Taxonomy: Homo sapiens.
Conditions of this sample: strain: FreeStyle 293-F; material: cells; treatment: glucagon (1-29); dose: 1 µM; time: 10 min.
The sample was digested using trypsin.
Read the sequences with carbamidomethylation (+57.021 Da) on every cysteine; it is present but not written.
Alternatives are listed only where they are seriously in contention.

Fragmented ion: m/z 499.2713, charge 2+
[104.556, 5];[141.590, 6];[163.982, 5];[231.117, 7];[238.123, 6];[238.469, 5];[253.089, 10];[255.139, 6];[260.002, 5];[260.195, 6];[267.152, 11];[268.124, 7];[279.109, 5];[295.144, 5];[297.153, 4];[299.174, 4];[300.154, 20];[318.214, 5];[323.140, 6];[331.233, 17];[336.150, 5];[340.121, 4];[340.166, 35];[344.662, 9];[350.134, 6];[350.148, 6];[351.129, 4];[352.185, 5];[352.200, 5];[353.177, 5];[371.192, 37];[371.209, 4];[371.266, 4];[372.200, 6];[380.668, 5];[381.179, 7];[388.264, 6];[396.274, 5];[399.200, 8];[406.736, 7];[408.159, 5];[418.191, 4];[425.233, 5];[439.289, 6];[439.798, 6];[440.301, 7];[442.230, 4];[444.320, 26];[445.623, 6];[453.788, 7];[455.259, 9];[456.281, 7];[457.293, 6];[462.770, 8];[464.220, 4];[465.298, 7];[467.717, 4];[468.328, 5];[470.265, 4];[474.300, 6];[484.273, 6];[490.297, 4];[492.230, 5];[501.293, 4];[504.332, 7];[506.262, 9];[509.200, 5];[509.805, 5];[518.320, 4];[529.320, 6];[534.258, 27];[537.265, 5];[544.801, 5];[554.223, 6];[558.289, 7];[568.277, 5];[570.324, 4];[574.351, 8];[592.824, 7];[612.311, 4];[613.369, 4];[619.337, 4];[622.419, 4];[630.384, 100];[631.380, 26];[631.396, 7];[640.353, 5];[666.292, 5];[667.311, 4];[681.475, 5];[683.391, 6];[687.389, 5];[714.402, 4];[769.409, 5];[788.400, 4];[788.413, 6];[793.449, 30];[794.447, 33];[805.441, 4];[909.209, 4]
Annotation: none made
Rank 1: none found
Neutral mass: 996.528 Da